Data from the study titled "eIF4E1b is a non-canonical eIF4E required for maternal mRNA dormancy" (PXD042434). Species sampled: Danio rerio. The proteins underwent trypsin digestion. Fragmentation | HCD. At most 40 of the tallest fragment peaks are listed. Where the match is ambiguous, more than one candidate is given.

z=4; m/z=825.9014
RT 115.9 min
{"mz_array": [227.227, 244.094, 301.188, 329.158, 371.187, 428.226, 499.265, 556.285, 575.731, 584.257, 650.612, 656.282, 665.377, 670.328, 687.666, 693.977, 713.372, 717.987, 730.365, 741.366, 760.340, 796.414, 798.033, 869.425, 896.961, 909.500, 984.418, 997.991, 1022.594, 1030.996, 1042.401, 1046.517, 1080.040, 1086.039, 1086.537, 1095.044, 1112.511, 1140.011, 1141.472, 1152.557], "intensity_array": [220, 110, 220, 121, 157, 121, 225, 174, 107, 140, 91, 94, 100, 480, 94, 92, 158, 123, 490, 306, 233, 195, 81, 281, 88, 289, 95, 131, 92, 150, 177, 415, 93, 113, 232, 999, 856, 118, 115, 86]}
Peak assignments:
y3 301.188
y6 665.377
y7 796.414
y8 909.500
y9 1022.594
y18^2 997.991
y19^2 1046.517
y20^2 1095.044
y20^3 730.365
y21^2 1152.557
b3 329.158
b4 428.226
b5 499.265
b6 556.285
b7 670.328
b8 741.366
b8^2 371.187
b9 869.425
b11 1112.511
b22^2 1140.011
y20-H2O^2 1086.039
y20-NH3^2 1086.537
a8 713.372
int. QD 244.094
Best candidate: RGDVAGNAQQDPPSDVSSFIAQIIMLNHPGK with a calcium ion in place of two protons (+37.947 Da) (unlocalised) [0.90]
Protein match: Elongation factor 1-alpha (eef1a1l3, Q7ZWA1) | Residues: 347-377